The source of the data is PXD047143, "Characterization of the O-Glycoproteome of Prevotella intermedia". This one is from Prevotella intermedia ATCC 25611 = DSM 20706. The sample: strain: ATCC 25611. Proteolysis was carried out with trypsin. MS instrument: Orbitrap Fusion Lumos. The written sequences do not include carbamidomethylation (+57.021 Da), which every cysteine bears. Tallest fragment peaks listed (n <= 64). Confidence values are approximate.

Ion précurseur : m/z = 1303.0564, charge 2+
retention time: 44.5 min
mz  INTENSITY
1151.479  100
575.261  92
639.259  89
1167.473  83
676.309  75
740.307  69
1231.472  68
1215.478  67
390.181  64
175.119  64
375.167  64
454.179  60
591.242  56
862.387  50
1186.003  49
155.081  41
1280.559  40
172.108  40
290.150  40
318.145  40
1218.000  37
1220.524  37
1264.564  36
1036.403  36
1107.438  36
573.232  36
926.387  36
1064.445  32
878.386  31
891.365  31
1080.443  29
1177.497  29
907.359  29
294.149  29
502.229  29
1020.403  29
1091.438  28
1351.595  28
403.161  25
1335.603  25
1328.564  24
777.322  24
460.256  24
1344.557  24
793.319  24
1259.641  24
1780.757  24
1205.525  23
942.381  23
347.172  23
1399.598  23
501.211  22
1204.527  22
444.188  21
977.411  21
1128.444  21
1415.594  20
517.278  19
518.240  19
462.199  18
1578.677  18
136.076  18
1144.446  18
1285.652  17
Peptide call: GLPGYGSEW(ox)NEAISSDWTGQCM(ox)K (15%); GLP(ox)GYGSEWNEAISSDWTGQCM(ox)K (15%); GLPGYGSEWNEAISSDW(ox)TGQCM(ox)K (5%)
Localization is not certain.
Observed mass: 2604.098 Da
Interpreted peaks under the best match: 136.076: imm. Y | 294.149: y2+ | 390.181: y3-CH4SO+ | 454.179: y3+ | 518.240: y4-CH4SO+ | 575.261: y5-CH4SO+ | 639.259: y5+ | 676.309: y6-CH4SO+ | 740.307: y6+ | 862.387: y7-CH4SO+ | 926.387: y7+ | 977.411: y8-CH4SO+ | 1064.445: y9-CH4SO+ | 1128.444: y9+ | 1151.479: y10-CH4SO+ | 1186.003: y21-CH4SO++ | 1215.478: y10+ | 1218.000: y21++ | 1264.564: y11-CH4SO+ | 1328.564: y11+ | 1335.603: y12-CH4SO+ | 1399.598: y12+ | 1578.677: y14-CH4SO+ | 1780.757: y15-CH4SO+